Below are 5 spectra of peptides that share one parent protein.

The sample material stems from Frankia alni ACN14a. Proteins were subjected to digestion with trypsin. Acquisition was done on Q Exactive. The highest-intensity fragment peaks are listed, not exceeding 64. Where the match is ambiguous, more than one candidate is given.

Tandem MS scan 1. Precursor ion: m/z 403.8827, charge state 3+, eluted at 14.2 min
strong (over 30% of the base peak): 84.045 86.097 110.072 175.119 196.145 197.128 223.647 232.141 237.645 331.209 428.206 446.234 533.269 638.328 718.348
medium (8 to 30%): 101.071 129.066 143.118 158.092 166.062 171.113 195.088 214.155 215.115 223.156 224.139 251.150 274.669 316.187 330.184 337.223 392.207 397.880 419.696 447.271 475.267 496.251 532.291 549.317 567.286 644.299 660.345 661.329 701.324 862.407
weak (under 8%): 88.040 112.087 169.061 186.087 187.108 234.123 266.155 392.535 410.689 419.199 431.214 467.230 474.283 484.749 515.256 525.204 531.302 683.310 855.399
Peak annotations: y1 at 175.12, y2 at 232.14, y3 at 331.21, y4 at 446.23, y5 at 533.27, y6 at 661.33, y7 at 718.35, y8 at 855.40, y8++ at 428.21, y9++ at 484.75, b5 at 549.32, y1-NH3 at 158.09, y2-NH3 at 215.12, y5-H2O at 515.26, y6-NH3 at 644.30, y7-NH3 at 701.32, y8-H2O++ at 419.20, y8-NH3++ at 419.70, b2-H2O at 224.14, b3-H2O at 337.22, b4-H2O at 474.28, b4-NH3 at 475.27, b4-H2O++ at 237.65, b5-H2O at 531.30, b5-NH3 at 532.29, b5-H2O++ at 266.16, b6-NH3 at 660.35, b6-H2O++ at 330.18, b8-NH3 at 862.41, b8-H2O++ at 431.21, a1 at 101.07, a2 at 214.16, p-H2O+++ at 397.88, int(GQ) at 186.09, int(HG) at 195.09, int(IH-CO) at 223.16, int(IH) at 251.15, imm Q-NH3 at 84.05, imm L/I at 86.10, imm D at 88.04, imm H at 110.07, imm R-NH3 at 112.09
ID: QIIHGQSDVGR, 99%

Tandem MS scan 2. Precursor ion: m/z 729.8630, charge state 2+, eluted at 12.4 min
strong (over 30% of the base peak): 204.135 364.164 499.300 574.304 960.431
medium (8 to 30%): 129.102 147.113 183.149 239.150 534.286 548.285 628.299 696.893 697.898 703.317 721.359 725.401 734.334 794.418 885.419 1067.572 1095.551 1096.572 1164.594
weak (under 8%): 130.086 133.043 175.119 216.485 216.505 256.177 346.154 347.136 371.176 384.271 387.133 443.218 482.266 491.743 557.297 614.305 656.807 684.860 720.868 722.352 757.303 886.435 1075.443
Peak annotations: y1 at 147.11, y2 at 204.14, y3 at 364.16, y5 at 574.30, y6 at 734.33, y8 at 960.43, y9 at 1075.44, b2 at 256.18, b3 at 384.27, b4 at 499.30, b6 at 725.40, b7 at 885.42, b7++ at 443.22, b8++ at 491.74, b9 at 1095.55, b9++ at 548.29, b10++ at 628.30, b11++ at 656.81, y1-H2O at 129.10, y1-NH3 at 130.09, y3-H2O at 346.15, y3-NH3 at 347.14, b2-NH3 at 239.15, b4-NH3 at 482.27, a9 at 1067.57, p-H2O++ at 720.87, p-NH3++ at 721.36, int(C(cam)PL) at 371.18, int(PEC(cam)) at 387.13, int(PEC(cam)PLC(cam)) at 757.30, imm C(cam) at 133.04
ID: VRKDPEC(cam)PLC(cam)GK, 99%

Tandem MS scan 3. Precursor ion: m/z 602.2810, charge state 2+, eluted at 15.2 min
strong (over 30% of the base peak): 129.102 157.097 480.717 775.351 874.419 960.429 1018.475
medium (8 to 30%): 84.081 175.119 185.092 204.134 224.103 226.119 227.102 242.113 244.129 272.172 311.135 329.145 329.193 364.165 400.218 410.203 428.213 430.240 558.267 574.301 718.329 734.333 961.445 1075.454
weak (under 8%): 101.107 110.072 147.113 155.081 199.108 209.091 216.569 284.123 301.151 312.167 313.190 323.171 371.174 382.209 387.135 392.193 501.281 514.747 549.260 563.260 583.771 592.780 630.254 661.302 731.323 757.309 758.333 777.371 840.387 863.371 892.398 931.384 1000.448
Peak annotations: y1 at 147.11, y2 at 204.13, y3 at 364.17, y5 at 574.30, y6 at 734.33, y7 at 863.37, y8 at 960.43, y8++ at 480.72, y9 at 1075.45, b2 at 244.13, b5 at 630.25, b7 at 840.39, y1-H2O at 129.10, b2-H2O at 226.12, b2-NH3 at 227.10, b3-H2O at 323.17, a1 at 101.11, a3 at 313.19, int(C(cam)PL) at 371.17, int(PEC(cam)) at 387.14, imm K-NH3 at 84.08
ID: KDPEC(cam)PLC(cam)GK, 99%
Looks chimeric with: SPGSVGGC(cam)ATPGR [z=2] - y1 at 175.12, b2 at 185.09, b3 at 242.11, b4 at 329.15, y3 at 329.19, b5 at 428.21, y4 at 430.24, y5 at 501.28, y7 at 718.33, y8 at 775.35, y9 at 874.42, y10 at 961.45, y11 at 1018.48

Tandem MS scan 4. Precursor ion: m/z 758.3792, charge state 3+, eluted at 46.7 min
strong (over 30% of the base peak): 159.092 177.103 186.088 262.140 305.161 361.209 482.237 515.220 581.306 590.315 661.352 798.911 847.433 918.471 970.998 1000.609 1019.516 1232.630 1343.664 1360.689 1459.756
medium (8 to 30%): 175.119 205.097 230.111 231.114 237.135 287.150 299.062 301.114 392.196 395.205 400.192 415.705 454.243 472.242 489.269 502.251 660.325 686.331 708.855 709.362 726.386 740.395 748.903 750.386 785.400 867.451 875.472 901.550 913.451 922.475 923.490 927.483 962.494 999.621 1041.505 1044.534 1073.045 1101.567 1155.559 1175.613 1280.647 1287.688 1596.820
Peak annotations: y2 at 262.14, y3 at 361.21, y4 at 489.27, y5 at 590.32, y6 at 661.35, y7 at 847.43, y8 at 918.47, y9 at 1019.52, y11 at 1175.61, y12 at 1232.63, y13 at 1360.69, y14 at 1459.76, y15 at 1596.82, y15++ at 798.91, y18++ at 927.48, y19++ at 971.00, y20++ at 1044.53, y21++ at 1073.05, b3 at 186.09, b10 at 913.45, b11 at 1041.51, b13 at 1155.56, y4-NH3 at 472.24, y5-NH3++ at 287.15, y7-NH3++ at 415.71, y10-NH3 at 1101.57, y13-NH3 at 1343.66, int(GF-CO) at 177.10, int(GF) at 205.10, int(VH) at 237.14, int(SAVH) at 395.21, imm W at 159.09
ID: GAGFSSAVHVQGGVTAWATQVDK, 99%

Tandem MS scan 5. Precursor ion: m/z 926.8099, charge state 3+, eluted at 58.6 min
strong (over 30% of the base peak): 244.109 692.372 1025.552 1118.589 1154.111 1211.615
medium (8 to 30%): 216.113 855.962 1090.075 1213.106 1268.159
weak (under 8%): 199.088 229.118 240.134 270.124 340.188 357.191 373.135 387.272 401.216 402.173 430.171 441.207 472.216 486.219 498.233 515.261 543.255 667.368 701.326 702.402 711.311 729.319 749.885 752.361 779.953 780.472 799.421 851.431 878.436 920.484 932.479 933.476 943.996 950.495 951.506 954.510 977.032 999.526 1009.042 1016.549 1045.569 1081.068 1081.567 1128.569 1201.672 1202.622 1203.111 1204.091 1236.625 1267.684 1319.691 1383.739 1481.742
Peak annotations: y3 at 387.27, y8 at 999.53, y9 at 1128.57, y11 at 1383.74, y11++ at 692.37, y12++ at 749.89, y13++ at 799.42, y14++ at 855.96, y15++ at 920.48, y16++ at 977.03, y17++ at 1025.55, y18++ at 1090.08, y19++ at 1118.59, y20++ at 1154.11, y21++ at 1211.62, y22++ at 1268.16, b2 at 244.11, b3 at 357.19, b4 at 472.22, b5 at 543.26, b7 at 729.32, y12-NH3 at 1481.74, y17-H2O++ at 1016.55, y18-H2O++ at 1081.07, y18-NH3++ at 1081.57, y21-H2O++ at 1202.62, y21-NH3++ at 1203.11, b7-H2O at 711.31, a2 at 216.11, a5 at 515.26, a7 at 701.33, int(LD) at 229.12, int(EPI) at 340.19, int(DAGE) at 373.14, int(PIELVD) at 667.37
ID: GWLDAGEPIELVDVREPAEWEIVR, 99%

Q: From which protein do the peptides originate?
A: Probable adenylyltransferase/sulfurtransferase MoeZ (moeB, Q0RD00).

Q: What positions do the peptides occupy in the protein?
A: QIIHGQSDVGR (83-93), VRKDPECPLCGK (248-259), KDPECPLCGK (250-259), GWLDAGEPIELVDVREPAEWEIVR (296-319), GAGFSSAVHVQGGVTAWATQVDK (363-385).

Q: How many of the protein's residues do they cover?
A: 18% of the protein: 70 of 390 residues.